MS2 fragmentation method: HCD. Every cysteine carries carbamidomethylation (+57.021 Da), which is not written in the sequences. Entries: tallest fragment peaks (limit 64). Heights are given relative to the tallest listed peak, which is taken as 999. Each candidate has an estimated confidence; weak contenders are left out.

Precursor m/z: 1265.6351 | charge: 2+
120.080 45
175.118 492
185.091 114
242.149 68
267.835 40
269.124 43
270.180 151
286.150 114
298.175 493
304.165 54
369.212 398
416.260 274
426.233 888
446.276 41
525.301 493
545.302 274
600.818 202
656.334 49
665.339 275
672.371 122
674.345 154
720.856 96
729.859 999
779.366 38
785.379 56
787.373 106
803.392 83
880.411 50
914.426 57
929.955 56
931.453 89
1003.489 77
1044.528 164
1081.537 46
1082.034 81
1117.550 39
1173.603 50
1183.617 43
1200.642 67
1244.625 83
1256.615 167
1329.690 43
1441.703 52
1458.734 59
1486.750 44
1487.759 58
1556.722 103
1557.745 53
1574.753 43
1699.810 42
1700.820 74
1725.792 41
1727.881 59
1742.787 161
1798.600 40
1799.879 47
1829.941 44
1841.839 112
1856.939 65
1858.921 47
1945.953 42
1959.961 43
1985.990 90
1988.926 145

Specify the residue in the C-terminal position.
R, that is, arginine.

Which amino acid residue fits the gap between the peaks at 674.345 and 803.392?
Observed 129.047, residue mass 129.043, matched to glutamate (E).

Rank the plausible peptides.
(+42.01)-AALAGVFVWDEERIQEEELQR, 99%

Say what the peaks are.
| m/z | ion |
|---|---|
| 729.859 | y11++ |
| 426.233 | b5 |
| 298.175 | b3 |
| 525.301 | b6 |
| 175.118 | y1 |
| 369.212 | b4 |
| 665.339 | y10++ |
| 545.302 | y4 |
| 416.260 | y3 |
| 1256.615 | precursor-H2O++ |
| 1044.528 | y8 |
| 1742.787 | y13-NH3 |
| 674.345 | y5 |
| 270.180 | a3 |
| 1988.926 | y15-NH3 |
| 672.371 | b7 |
| 185.091 | b2 |
| 286.150 | y2-NH3 |
| 1841.839 | y14-NH3 |
| 787.373 | y12++ |
| 1556.722 | y12-NH3 |
| 720.856 | y11-H2O++ |
| 1985.990 | b17 |
| 931.453 | y7 |
| 803.392 | y6 |
| 1082.034 | y17++ M+1 |
| 1003.489 | y15++ |
| 242.149 | internal IQ |
| 1200.642 | y9 |
| 1856.939 | b16 |
| 1727.881 | b15 |
| 1458.734 | y11 |
| 1487.759 | b13 M+1 |
| 914.426 | y7-NH3 |
| 785.379 | y6-H2O |
| 929.955 | y14++ |
| 304.165 | internal GVF |
| 1441.703 | y11-NH3 |
| 880.411 | y13++ |
| 1173.603 | y19++ |
| 656.334 | y5-H2O |
| 1858.921 | y14 |
| 1081.537 | y17++ |
| 120.080 | imm F |
| 1486.750 | b13 |
| 1329.690 | y10 |
| 1183.617 | y9-NH3 |

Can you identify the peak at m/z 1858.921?
At m/z 1858.921 the ion is y14, which denotes the last 14 residues (VWDEERIQEEELQR), charge 1+.

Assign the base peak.
The peak at m/z 729.859 belongs to y11++, i.e. the last 11 residues (EERIQEEELQR), charge 2+.